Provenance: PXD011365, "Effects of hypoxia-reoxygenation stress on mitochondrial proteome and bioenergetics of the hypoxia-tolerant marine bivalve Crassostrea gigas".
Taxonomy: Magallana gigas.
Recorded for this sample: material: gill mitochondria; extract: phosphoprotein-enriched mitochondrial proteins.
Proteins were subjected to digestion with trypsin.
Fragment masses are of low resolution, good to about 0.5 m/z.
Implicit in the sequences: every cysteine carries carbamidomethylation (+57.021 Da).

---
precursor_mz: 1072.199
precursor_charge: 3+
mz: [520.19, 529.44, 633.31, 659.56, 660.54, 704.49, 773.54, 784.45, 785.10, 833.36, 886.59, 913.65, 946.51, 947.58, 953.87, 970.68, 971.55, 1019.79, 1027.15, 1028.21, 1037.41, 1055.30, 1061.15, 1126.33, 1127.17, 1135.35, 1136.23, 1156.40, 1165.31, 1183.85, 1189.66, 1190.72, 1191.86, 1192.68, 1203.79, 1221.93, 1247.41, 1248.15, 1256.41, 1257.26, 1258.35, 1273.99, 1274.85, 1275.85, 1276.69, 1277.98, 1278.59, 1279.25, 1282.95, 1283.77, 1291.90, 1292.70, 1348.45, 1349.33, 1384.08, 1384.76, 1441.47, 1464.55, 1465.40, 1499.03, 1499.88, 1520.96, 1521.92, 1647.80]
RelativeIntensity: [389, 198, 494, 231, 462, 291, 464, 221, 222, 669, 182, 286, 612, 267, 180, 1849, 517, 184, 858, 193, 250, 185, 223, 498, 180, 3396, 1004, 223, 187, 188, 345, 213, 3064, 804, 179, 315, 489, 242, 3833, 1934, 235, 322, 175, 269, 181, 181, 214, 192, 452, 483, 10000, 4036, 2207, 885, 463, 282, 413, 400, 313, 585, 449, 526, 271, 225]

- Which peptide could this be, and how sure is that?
  #1 AFDDAIAELDTLNEESYKDSTLIMQLLR, 99%

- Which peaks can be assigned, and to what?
  m/z 1291.90: y22++
m/z 1256.41: y21++
m/z 1135.35: y19++
m/z 1191.86: y20++
m/z 1348.45: y23++
m/z 970.68: y16++
m/z 1027.15: y17++
m/z 833.36: b8
m/z 946.51: b9
m/z 1499.03: y26++
m/z 1520.96: b27++
m/z 633.31: b6
m/z 773.54: y6
m/z 660.54: y5
m/z 1441.47: y25++
m/z 520.19: b5
m/z 1189.66: y10
m/z 704.49: b7
m/z 913.65: y15++
m/z 947.58: b9 M+1
m/z 659.56: y11++
m/z 1647.80: b15
m/z 784.45: y13++
m/z 1190.72: y10 M+1
m/z 886.59: y7

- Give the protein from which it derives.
  14-3-3 protein zeta (CGI_10014966, K1P9N7), residues 254 to 281; it is shared, with other genes numbering 1.